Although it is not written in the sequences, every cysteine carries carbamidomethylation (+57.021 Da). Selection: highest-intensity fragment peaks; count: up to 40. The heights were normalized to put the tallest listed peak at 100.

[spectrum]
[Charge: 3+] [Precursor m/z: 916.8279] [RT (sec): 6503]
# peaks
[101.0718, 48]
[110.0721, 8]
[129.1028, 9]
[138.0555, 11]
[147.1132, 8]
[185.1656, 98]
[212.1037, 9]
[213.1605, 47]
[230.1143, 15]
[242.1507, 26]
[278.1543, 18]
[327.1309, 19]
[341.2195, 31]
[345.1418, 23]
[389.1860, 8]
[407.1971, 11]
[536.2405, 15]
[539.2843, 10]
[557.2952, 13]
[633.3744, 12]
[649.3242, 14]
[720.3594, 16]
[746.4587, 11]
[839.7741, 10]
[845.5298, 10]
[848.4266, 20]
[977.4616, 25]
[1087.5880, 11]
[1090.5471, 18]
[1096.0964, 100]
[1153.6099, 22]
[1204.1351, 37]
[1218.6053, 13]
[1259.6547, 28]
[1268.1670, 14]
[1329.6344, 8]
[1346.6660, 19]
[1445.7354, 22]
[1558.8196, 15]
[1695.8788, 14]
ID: VLQTDPATLLHLVQQLEQALEEMK with an M+1 precursor
Estimated probability: 90%
PTMs: none | Calculated monoisotopic mass: 2746.4575 Da | Matched intensity: 95% | Bonds covered: 18 of 23 | Source protein: COMM domain-containing protein 2 (COMMD2, Q86X83) | Order not fixed by the main ion series: V1-L2, P6-L10
Identified fragments: 1096.10 = y19^2, 185.17 = a2, 101.07 = immonium Q, 213.16 = b2, 1204.14 = y21^2, 341.22 = b3, 1259.65 = y22-NH3^2, 242.15 = internal LQ, 977.46 = y8, 345.14 = internal QTD, 1445.74 = y12, 1153.61 = y20^2, 848.43 = y7, 327.13 = internal QTD-H2O, 1346.67 = y11, 1090.55 = y9, 278.15 = y2, 720.36 = y6, 230.11 = internal QT, 1558.82 = y13, 536.24 = y4, 1268.17 = y22^2, 649.32 = y5, 1695.88 = y14, 557.30 = b5, 1218.61 = y10, 633.37 = internal PATLLH, 1087.59 = y19-NH3^2, 407.20 = y3, 539.28 = b5-H2O, 129.10 = y1-H2O, 212.10 = internal QT-H2O, 1329.63 = y11-NH3, 110.07 = immonium H, 147.11 = y1, 389.19 = y3-H2O

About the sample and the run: Sample source (organism): Homo sapiens. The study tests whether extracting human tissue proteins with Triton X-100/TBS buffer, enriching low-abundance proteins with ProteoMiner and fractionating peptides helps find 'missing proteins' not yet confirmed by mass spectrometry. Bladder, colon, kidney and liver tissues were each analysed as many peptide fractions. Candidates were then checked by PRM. Sample conditions: material: kidney tissue; method: LC-MS/MS, Q Exactive HF. The proteins were cleaved with trypsin. Fragmentation technique: HCD.